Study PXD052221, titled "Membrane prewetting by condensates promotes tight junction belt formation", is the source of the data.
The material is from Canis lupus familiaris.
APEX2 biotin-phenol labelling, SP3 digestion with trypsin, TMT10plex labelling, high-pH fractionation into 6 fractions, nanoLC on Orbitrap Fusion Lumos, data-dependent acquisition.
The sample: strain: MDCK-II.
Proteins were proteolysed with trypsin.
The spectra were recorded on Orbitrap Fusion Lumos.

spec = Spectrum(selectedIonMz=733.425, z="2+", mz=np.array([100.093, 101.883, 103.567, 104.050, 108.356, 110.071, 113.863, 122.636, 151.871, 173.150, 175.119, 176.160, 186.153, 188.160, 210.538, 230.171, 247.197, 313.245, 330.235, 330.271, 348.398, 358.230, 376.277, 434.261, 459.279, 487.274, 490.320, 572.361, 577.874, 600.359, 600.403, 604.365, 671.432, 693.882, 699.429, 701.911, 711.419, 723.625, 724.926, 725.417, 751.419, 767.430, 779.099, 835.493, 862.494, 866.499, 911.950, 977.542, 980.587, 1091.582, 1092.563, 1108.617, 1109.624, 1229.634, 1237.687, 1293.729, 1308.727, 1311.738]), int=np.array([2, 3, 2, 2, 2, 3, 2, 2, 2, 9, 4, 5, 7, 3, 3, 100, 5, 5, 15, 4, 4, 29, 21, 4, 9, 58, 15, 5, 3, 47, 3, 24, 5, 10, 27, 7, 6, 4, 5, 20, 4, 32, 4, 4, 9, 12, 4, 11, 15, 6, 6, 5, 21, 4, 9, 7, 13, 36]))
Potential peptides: {"[+229.1629]-QELVYNNK[+229.1629]": "99%"}
Molecular formula: C60[13C]8H110N14[15N]2O19 | Monoisotopic mass: 1464.8342 Da | Bonds covered: 7 of 7 | Source protein: Optineurin (OPTN, A0A8C0Q7P3) | Species: Canis lupus | Neutral mass: 1464.835 Da | Residues the ladder does not order: none
Fragment assignments:
376.277	y1
490.320	y2
604.365	y3
767.430	y4
866.499	y5
1108.617	y7
358.230	b1
487.274	b2
600.359	b3
699.429	b4
862.494	b5
330.235	a1
459.279	a2
572.361	a3
671.432	a4
230.171	whole tag